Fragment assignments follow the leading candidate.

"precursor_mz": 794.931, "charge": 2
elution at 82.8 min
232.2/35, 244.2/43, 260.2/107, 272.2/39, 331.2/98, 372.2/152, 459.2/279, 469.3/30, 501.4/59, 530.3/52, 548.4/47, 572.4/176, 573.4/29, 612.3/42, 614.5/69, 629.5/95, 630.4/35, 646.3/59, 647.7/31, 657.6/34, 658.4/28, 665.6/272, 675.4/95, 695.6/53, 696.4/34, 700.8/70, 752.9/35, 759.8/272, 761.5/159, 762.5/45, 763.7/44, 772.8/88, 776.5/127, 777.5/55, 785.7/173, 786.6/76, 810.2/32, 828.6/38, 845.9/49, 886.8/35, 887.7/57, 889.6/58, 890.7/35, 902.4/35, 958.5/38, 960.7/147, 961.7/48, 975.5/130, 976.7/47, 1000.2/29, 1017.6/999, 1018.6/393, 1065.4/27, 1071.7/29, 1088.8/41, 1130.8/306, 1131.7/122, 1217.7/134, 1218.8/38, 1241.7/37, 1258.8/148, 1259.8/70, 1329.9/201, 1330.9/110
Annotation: 244.2 is y2 | 372.2 is y3 | 501.4 is y4 | 614.5 is y5 | 761.5 is y6 | 889.6 is y7 | 960.7 is y8 | 1017.6 is y9 | 1130.8 is y10 | 1258.8 is y11 | 1329.9 is y12 | 665.6 is y12++ | 260.2 is b2 | 331.2 is b3 | 459.2 is b4 | 572.4 is b5 | 629.5 is b6 | 828.6 is b8 | 975.5 is b9 | 1088.8 is b10 | 1217.7 is b11 | 1241.7 is y11-NH3 | 612.3 is b6-NH3 | 958.5 is b9-NH3 | 1071.7 is b10-NH3 | 232.2 is a2 | 573.4 is b5 M+1 | 630.4 is b6 M+1 | 762.5 is y6 M+1 | 890.7 is y7 M+1 | 961.7 is y8 M+1 | 976.7 is b9 M+1 | 1018.6 is y9 M+1 | 1131.7 is y10 M+1 | 1218.8 is b11 M+1 | 1259.8 is y11 M+1 | 1330.9 is y12 M+1
Putative IDs:
1. (+57.02)-MAAQIGAQFLEKPK (favoured)
Precursor neutral mass: 1587.847 Da

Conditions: Species: Bacillus subtilis subsp. subtilis str. 168. Digest: trypsin. The method of fragmentation was CID. The fragment scans are low resolution (about ±0.5 m/z).